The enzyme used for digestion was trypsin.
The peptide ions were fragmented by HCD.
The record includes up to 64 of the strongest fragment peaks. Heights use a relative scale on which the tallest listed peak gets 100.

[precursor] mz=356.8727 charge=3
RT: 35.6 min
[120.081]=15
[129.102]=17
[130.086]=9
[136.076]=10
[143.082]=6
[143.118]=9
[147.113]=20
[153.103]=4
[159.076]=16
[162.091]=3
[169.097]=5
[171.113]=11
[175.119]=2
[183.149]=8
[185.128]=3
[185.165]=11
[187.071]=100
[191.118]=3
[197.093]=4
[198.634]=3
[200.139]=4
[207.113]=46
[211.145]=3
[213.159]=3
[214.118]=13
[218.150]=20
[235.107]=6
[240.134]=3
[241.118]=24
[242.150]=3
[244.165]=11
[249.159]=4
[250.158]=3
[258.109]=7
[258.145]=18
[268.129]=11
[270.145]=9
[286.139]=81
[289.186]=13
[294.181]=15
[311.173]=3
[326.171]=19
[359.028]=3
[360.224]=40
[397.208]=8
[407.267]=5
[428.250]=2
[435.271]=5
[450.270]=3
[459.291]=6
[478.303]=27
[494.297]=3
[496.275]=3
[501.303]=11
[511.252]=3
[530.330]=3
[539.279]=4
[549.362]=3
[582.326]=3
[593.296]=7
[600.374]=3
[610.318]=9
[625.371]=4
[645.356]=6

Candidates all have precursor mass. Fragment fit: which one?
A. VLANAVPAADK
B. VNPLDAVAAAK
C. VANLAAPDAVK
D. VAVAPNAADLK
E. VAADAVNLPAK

Answer: B, VNPLDAVAAAK.

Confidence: 99%
Ion assignments: 147.113 -> y1, 218.150 -> y2, 289.186 -> y3, 360.224 -> y4, 459.291 -> y5, 530.330 -> y6, 645.356 -> y7, 428.250 -> y9^2, 214.118 -> b2, 311.173 -> b3, 539.279 -> b5, 610.318 -> b6, 129.102 -> y1-H2O, 130.086 -> y1-NH3, 200.139 -> y2-H2O, 197.093 -> b2-NH3, 593.296 -> b6-NH3, 582.326 -> a6, 242.150 -> int(AVA), 286.139 -> int(DAV), 326.171 -> int(PLD), 397.208 -> int(PLDA), 496.275 -> int(PLDAV)